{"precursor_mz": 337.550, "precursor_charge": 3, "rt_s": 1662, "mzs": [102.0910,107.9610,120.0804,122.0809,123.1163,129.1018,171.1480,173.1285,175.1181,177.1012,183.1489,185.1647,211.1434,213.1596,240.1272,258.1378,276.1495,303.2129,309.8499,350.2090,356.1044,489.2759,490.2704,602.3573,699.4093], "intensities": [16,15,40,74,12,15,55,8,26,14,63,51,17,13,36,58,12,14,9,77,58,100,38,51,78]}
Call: VVLPIGEKR (firm, 99%)
Intensity explained: 57%
Bond coverage: 5 of 8
Source protein: Inner membrane protein YaaH (VC_0770, Q9KTW0)
Position in protein: 178-186
Species: Vibrio cholerae
Precursor neutral mass: 1009.628 Da
Order taken from the database: V1-L3, G6-E7
Identified fragments: 171.15 = a2; 175.12 = y1; 183.15 = internal-LP-28; 185.16 = internal-VL-28; 211.14 = internal-LP; 213.16 = internal-VL; 303.21 = y2; 350.21 = y6^2+; 489.28 = y4; 602.36 = y5; 699.41 = y6

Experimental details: This sample is of Vibrio cholerae O1 biovar El Tor str. N16961 origin. Proteolysis was carried out with trypsin. Data were collected with HCD fragmentation on Q Exactive Plus.